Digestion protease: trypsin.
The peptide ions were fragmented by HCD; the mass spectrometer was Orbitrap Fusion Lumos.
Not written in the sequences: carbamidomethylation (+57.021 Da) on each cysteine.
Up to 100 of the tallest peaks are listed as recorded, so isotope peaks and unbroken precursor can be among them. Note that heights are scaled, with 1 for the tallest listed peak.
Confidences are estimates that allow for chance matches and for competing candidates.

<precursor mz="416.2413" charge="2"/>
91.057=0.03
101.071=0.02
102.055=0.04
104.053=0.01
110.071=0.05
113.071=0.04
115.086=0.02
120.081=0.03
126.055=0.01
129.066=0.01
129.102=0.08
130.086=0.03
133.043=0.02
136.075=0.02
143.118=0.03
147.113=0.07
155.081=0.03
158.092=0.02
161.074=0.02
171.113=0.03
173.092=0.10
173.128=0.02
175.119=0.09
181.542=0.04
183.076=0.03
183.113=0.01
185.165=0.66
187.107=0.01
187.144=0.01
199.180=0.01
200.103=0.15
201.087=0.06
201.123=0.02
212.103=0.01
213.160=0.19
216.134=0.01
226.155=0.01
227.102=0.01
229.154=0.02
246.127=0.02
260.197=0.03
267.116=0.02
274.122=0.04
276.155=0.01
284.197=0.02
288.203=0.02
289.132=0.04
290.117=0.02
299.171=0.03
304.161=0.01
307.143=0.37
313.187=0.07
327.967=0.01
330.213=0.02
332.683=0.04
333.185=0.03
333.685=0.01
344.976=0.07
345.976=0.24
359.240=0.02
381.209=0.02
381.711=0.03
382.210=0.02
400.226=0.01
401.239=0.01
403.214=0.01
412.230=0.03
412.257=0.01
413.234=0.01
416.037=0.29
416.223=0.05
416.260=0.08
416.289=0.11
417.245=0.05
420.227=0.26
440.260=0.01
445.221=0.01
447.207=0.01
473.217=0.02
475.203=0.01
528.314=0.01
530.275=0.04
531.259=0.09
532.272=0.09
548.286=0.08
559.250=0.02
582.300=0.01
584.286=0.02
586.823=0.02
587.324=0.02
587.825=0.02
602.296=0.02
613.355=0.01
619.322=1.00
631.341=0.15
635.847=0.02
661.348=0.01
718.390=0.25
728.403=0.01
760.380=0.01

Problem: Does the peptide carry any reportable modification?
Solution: Nope.

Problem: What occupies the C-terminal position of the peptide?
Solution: Lysine, K.

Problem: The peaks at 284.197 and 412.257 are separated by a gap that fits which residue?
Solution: The interval measures 128.060 and matches glutamine (Q), residue mass 128.059.

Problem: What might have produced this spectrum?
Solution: LVAQICK (0.98)

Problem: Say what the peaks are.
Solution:
* 147.113 = y1+
* 307.143 = y2+
* 420.227 = y3+
* 548.286 = y4+
* 619.322 = y5+
* 718.390 = y6+
* 213.160 = b2+
* 284.197 = b3+
* 412.257 = b4+
* 129.102 = y1-H2O+
* 130.086 = y1-NH3+
* 289.132 = y2-H2O+
* 290.117 = y2-NH3+
* 530.275 = y4-H2O+
* 531.259 = y4-NH3+
* 602.296 = y5-NH3+
* 185.165 = a2+
* 143.118 = int. VA-CO
* 171.113 = int. VA
* 200.103 = int. AQ
* 246.127 = int. IC-CO
* 274.122 = int. IC
* 299.171 = int. VAQ
* 313.187 = int. AQI
* 473.217 = int. AQIC
* 101.071 = imm(Q)
* 133.043 = imm(C(cam))